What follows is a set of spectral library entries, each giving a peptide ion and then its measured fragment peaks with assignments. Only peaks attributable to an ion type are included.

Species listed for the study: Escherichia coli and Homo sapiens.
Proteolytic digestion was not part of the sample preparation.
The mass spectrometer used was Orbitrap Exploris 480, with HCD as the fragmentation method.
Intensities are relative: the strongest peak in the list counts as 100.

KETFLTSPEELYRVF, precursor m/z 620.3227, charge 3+
120.0810 , 100 <imm. F>
136.0760 , 66 <imm. Y>
166.0866 , 25 <y1>
197.1289 , 25 <internal LT-18>
199.1081 , 32 <internal PE-28>
215.1393 , 20 <internal LT>
227.1030 , 38 <internal PE>
356.1458 , 19 <internal PEE>
421.2563 , 18 <y3>
517.7697 , 14 <y8-18^2>
526.7751 , 46 <y8^2>
584.3204 , 81 <y4>
697.4045 , 65 <y5>
702.3845 , 28 <b6-18>
720.3998 , 16 <b6>
789.4149 , 29 <b7-18>
807.4275 , 41 <b7>
826.4477 , 91 <y6>
937.4830 , 19 <y7-18>
955.4922 , 56 <y7>
1033.5266 , 14 <b9>
1052.5442 , 52 <y8>
Assignment confidence: 99%